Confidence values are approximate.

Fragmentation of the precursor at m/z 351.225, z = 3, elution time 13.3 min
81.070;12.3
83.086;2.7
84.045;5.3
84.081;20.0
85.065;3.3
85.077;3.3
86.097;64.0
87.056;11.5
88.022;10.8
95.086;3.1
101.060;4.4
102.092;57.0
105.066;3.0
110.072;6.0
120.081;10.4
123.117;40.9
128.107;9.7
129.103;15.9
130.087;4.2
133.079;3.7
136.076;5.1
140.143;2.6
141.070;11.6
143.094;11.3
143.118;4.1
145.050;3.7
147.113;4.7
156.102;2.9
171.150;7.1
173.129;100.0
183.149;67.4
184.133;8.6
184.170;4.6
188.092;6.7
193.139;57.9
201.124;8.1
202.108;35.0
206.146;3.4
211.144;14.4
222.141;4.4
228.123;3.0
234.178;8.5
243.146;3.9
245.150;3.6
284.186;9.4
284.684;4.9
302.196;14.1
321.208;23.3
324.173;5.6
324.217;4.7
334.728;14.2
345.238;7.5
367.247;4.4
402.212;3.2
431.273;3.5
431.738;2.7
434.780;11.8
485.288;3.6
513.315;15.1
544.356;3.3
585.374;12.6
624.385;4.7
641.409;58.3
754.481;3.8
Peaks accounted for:
  147.113 y1 +K
  431.273 y3 +RQ
  544.356 y4 +I
  641.409 y5 +P
  321.208 y5^2+
  201.124 b2 +SI
  129.103 y1-H2O
  130.087 y1-NH3
  624.385 y5-NH3
  173.129 a2
  367.247 internal PIR
  84.045 Imm-Q-NH3
  84.081 Imm-K-NH3
  86.097 Imm-L/I
Likeliest peptide: SIPLPIRQK (near certain)
Calculated mass: 1050.6550 Da | Explained intensity: 36% | Backbone bonds with an ion: 5 of 8 | Taxon: Homo sapiens | Neutral mass: 1050.653 Da

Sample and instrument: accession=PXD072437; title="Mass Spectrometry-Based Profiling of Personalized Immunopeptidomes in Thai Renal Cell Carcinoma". In terms of species, the sample is from Homo sapiens. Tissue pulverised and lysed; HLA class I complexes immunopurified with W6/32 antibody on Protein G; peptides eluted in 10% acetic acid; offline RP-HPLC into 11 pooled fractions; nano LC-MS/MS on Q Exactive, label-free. Sample conditions: material: kidney tumour tissue; clinical group: renal cell carcinoma; extract: HLA class I immunopeptides (W6/32 immunoprecipitation); fraction: 2. Digestion: none; peptides measured without protease treatment. The data come from Q Exactive HF.